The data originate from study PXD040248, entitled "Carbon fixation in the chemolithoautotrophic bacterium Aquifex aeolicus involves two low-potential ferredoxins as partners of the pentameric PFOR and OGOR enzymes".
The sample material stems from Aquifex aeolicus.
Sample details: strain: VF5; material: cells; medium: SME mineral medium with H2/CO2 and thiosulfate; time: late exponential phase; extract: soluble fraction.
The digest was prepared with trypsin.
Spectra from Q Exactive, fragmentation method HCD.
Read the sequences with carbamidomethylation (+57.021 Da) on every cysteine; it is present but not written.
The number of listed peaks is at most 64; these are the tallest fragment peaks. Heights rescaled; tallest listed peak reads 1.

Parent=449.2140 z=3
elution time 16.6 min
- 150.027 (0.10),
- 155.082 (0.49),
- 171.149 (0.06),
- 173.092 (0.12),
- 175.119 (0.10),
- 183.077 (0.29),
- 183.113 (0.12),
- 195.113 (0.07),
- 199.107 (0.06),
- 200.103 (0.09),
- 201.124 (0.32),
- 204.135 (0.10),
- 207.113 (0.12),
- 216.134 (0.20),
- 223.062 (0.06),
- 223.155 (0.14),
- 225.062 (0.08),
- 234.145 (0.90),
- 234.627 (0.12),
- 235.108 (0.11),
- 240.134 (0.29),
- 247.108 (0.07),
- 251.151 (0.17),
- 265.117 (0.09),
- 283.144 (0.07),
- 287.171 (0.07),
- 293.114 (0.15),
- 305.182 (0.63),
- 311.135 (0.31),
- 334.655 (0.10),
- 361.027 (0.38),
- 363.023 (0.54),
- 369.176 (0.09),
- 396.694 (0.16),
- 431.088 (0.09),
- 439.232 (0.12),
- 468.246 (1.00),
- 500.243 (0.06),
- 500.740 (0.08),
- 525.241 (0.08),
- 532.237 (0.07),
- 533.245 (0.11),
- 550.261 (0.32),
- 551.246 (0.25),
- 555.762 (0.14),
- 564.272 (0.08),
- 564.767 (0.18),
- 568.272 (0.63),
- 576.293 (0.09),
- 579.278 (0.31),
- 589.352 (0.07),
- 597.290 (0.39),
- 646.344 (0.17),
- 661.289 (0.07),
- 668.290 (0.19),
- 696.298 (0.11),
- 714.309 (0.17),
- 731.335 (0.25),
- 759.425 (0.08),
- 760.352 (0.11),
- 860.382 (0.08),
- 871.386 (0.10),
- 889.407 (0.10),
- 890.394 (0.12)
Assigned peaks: 234.145 = y2+, 305.182 = y3+, 468.246 = y4+, 234.627 = y4++, 597.290 = y5+, 760.352 = y6+, 216.134 = y2-H2O+, 287.171 = y3-H2O+, 579.278 = y5-H2O+, 871.386 = y7-H2O+, 500.243 = y8-H2O++, 500.740 = y8-NH3++, 564.272 = y9-H2O++, 564.767 = y9-NH3++, 183.077 = b2-H2O+, 311.135 = b3-H2O+, 439.232 = b4-H2O+, 568.272 = b5-H2O+, 731.335 = b6-H2O+, 860.382 = b7-H2O+, 173.092 = a2+, 200.103 = int(AQ), 207.113 = int(YA-CO), 235.108 = int(YA), 265.117 = int(EY-CO), 293.114 = int(EY)
Candidate peptides:
1. EAQKEYEYASK (0.99)
Modifications: none
Monoisotopic mass: 1344.6198 Da
Explained intensity: 53%
Bond coverage: 5 of 10
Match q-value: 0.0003
Species: Aquifex aeolicus
Observed mass: 1344.620 Da
Order not fixed by the main ion series: E1-E5, S10-K11